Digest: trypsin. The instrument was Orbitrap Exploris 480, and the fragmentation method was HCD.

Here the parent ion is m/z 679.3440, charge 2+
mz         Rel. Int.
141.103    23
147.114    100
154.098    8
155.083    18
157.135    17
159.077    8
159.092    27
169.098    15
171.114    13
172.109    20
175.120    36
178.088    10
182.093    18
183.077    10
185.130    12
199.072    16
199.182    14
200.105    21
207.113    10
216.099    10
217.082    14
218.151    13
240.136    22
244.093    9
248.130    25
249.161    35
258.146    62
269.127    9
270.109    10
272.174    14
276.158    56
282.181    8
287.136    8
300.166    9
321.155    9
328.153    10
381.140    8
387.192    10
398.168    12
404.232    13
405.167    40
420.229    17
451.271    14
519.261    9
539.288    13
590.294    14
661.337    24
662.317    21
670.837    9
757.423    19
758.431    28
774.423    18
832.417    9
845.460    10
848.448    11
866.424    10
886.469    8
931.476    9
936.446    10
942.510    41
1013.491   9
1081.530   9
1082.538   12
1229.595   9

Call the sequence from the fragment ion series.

With a charge of 2+, the precursor at m/z 679.3440 amounts to 1356.673 Da as a neutral molecule.

y series | from C-terminus | start H2O + H+ (19.018):
y1 147.114: +128.096 = K
y2 218.151: +71.037 = A
y3 404.232: +186.081 = W
y4 519.261: +115.029 = D
y5 590.294: +71.033 = A
y6 661.337: +71.043 = A
y7 774.423: +113.086 = L/I
y8 845.460: +71.037 = A
y9 942.510: +97.050 = P
The gap from the last y ion to the whole peptide (MH+) is 415.17, which corresponds to a gap, not read here

From a start of one proton (1.007), the b ions read from the N-terminal end:
b2 200.105: +199.098 = possibly A + Q (order not shown)
b3 287.136: +87.031 = S

From b 287.136, y 942.510 and the neutral mass: 129.04 = E

Sequence with mass gaps: (199.098 Da)SEPALAADWAK. Mass does not tell L from I, so L stands for either.

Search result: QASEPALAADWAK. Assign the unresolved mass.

QA accounts for the 199.098 gap (calc. 199.096).
Peptide mass: 1356.667 Da (calculated).

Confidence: 99%
Matched peaks: y1 at 147.114 | Imm-W at 159.092 | a2 at 172.109 | b2-H2O at 182.093 | b2-NH3 at 183.077 | b2 at 200.105 | y2 at 218.151 | b3-H2O at 269.127 | b3-NH3 at 270.109 | PAL internal at 282.181 | b3 at 287.136 | b4-H2O at 398.168 | y3 at 404.232 | y4 at 519.261 | PALAAD internal at 539.288 | y5 at 590.294 | y6 at 661.337 | parent-NH3++ at 670.837 | y7 at 774.423 | y8 at 845.460 | b10-H2O at 936.446 | y9 at 942.510